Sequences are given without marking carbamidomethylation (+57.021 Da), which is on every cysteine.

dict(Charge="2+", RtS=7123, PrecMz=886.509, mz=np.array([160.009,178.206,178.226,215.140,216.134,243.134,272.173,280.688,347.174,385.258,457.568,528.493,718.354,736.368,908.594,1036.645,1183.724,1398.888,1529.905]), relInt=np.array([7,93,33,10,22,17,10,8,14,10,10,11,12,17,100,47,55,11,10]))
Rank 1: LEMSKFQPTLLVLPR (0.90)
Molecular formula: C82H138N20O21S; Share of listed intensity explained: 65%; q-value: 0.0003; Precursor neutral mass: 1771.003 Da
Annotation:
m/z 215.140: a2
m/z 216.134: internal SK
m/z 243.134: b2
m/z 272.173: y2
m/z 347.174: internal MSK
m/z 385.258: y3
m/z 718.354: b6-H2O
m/z 736.368: b6
m/z 908.594: y8
m/z 1036.645: y9
m/z 1183.724: y10
m/z 1529.905: y13

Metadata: Taxonomy: Macaca mulatta. Enzyme: trypsin. The fragmentation method was HCD, and the measurements were made on Orbitrap Fusion Lumos.